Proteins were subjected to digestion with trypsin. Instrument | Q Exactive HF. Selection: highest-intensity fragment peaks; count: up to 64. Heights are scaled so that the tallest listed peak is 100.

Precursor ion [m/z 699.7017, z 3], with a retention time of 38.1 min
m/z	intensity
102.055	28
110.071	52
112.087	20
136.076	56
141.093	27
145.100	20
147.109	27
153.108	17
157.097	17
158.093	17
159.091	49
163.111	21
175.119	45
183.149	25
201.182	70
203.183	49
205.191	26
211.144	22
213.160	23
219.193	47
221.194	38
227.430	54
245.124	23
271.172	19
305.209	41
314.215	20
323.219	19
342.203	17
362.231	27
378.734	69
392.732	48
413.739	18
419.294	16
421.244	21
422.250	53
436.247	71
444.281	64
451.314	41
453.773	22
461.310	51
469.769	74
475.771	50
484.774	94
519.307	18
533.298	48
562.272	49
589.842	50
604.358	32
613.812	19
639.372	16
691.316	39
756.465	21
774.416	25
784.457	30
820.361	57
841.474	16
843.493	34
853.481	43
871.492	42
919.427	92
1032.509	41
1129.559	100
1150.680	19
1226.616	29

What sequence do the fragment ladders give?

The precursor at m/z 699.7017 with charge 3+ has a neutral mass of 2096.083 Da.

y series, reading in from the C-terminus, initial value water plus a proton (19.018):
y1 175.119: +156.101 = R
y(n) 562.272: +387.153 = a gap, not read here
y(n) 691.316: +129.044 = E
y(n) 820.361: +129.045 = E
y(n) 919.427: +99.066 = V
y(n) 1032.509: +113.082 = L/I
y(n) 1129.559: +97.050 = P
y(n) 1226.616: +97.057 = P
Difference between MH+ and the last y ion: 870.47 = a gap, not read here

With a proton (1.007) as the starting point, the b ladder from the N-terminus reads:
b1 461.310: +460.303 = R with the terminal +304.21
b(n) 784.457: +323.147 = possibly H + W (order not shown)
b(n) 871.492: +87.035 = S

That gives (+304.21)-R[gap 323.147]SPPLVEE[gap 387.153]R; these steps do not settle the rest. Read L as L or I.

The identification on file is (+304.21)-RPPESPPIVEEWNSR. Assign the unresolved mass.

323.147 = PPE (calculated 323.148)
387.153 = WNS (calculated 387.154)
Total: 2096.096 Da calculated, 2096.083 Da from the precursor.

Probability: 99%
Peaks accounted for: [(175.119, "y1"), (562.272, "y4"), (691.316, "y5"), (820.361, "y6"), (919.427, "y7"), (1032.509, "y8"), (1129.559, "y9"), (1226.616, "y10"), (613.812, "y10^2"), (461.310, "b1"), (784.457, "b4"), (392.732, "b4^2"), (871.492, "b5"), (436.247, "b5^2"), (484.774, "b6^2"), (533.298, "b7^2"), (589.842, "b8^2"), (639.372, "b9^2"), (158.093, "y1-NH3"), (245.124, "y2-NH3"), (271.172, "b2-NH3^2"), (853.481, "b5-H2O"), (475.771, "b6-H2O^2"), (756.465, "a4"), (843.493, "a5"), (183.149, "int. PI-CO"), (211.144, "int. PI"), (213.160, "int. IV"), (342.203, "int. IVE"), (102.055, "Imm-E"), (112.087, "Imm-R-NH3"), (159.091, "Imm-W"), (305.209, "whole tag")]